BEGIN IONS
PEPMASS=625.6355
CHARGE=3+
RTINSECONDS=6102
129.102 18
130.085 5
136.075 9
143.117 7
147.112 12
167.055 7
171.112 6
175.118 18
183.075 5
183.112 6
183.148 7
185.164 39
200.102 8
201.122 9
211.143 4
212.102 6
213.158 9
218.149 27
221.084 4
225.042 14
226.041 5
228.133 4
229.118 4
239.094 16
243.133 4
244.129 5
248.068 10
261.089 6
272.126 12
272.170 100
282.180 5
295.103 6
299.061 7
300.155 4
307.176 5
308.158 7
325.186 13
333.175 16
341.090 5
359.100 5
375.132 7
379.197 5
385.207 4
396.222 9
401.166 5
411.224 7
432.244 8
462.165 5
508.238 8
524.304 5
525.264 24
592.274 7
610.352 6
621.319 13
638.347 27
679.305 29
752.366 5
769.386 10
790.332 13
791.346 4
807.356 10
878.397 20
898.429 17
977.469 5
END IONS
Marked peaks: 147.112 -> y1 +K; 218.149 -> y2 +A; 333.175 -> y3 +D; 432.244 -> y4 +V; 592.274 -> y5 +C(+57.02); 679.305 -> y6 +S; 807.356 -> y7 +Q; 878.397 -> y8 +A; 977.469 -> y9 +V; 212.102 -> b2 +NP; 325.186 -> b3 +L; 396.222 -> b4 +A; 525.264 -> b5 +E; 638.347 -> b6 +L; 769.386 -> b7 +M; 898.429 -> b8 +E; 129.102 -> y1-18; 130.085 -> y1-17; 201.122 -> y2-17; 790.332 -> y7-17; 307.176 -> b3-18; 308.158 -> b3-17; 379.197 -> b4-17; 508.238 -> b5-17; 621.319 -> b6-17; 752.366 -> b7-17; 610.352 -> a6; 143.117 -> VA-28 internal; 171.112 -> VA internal; 183.148 -> PL-28 internal; 200.102 -> AQ internal; 211.143 -> PL internal; 229.118 -> EV internal; 243.133 -> EL internal; 248.068 -> SC(+57.02) internal; 261.089 -> ME internal; 282.180 -> PLA internal; 300.155 -> EVA internal; 375.132 -> C(+57.02)VD internal; 411.224 -> PLAE internal; 462.165 -> SC(+57.02)VD internal; 524.304 -> PLAEL internal
Leading candidate: NPLAELMEVAQSC(+57.02)VDAK
Probability: 0.99
Molecular formula: C78H131N21O28S2 | Calculated mass: 1873.8914 Da | Precursor mass error: -3.6 ppm | Matched intensity: 59% | Bond coverage: 15 of 16 | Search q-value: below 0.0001 | From protein: Putative Peptidase M20 (NITMOv2_4593, A0A0K2GJ51) | Position in protein: 222-238 | Species: Nitrospira moscoviensis | Order not shown by the fragments: N1-P2

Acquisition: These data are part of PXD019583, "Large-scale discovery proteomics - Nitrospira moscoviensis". The material is from Nitrospira moscoviensis. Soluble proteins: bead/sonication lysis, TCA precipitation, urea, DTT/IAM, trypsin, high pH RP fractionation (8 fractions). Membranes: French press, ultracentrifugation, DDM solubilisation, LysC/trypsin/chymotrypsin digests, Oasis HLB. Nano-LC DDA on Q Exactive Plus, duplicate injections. Conditions of this sample: run type: fraction series; strain: M-1; genome: NZ_CP011801.1; material: cells; medium: NOB mineral salts medium with nitrite; setting: membrane bioreactor, steady state; extract: soluble protein fraction, high pH reversed-phase fractionated; fraction: high pH fraction 6. Peptides were produced with trypsin as the protease.